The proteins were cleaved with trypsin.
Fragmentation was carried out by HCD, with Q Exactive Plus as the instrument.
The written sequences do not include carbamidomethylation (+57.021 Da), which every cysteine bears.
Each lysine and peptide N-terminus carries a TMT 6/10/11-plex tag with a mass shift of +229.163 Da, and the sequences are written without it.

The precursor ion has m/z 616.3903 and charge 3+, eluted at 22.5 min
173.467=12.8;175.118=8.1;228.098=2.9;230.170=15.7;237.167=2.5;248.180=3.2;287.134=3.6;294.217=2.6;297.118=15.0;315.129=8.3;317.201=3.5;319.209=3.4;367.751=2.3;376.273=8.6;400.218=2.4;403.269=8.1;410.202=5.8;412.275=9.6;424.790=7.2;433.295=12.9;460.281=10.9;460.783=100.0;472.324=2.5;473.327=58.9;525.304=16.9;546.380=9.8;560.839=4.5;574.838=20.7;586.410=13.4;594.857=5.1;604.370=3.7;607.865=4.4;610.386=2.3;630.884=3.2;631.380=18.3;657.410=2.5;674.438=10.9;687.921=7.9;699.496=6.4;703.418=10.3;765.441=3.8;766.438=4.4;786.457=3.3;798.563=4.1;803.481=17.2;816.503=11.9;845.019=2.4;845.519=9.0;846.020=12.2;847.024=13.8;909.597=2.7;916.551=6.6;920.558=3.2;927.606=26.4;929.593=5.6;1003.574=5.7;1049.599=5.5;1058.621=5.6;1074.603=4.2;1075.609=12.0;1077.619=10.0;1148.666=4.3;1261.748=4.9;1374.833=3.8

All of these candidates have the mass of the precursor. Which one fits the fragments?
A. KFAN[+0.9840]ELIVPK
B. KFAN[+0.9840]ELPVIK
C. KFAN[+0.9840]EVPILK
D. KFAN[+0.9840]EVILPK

KFAN[+0.9840]EVILPK, option D.

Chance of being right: 99%
Assignments: cleaved tag = 230.170, y2++ = 237.167, b1++ = 294.217, b2++ = 367.751, y1 = 376.273, b3++ = 403.269, b4++ = 460.783, y2 = 473.327, b5++ = 525.304, b6++ = 574.838, y3 = 586.410, precursor-H2O+++ = 610.386, b7++ = 631.380, b8++ = 687.921, y4 = 699.496, y5 = 798.563, y6-H2O = 909.597, b4 = 920.558, y6 = 927.606, b5 = 1049.599, b6 = 1148.666, b7 = 1261.748, b8 = 1374.833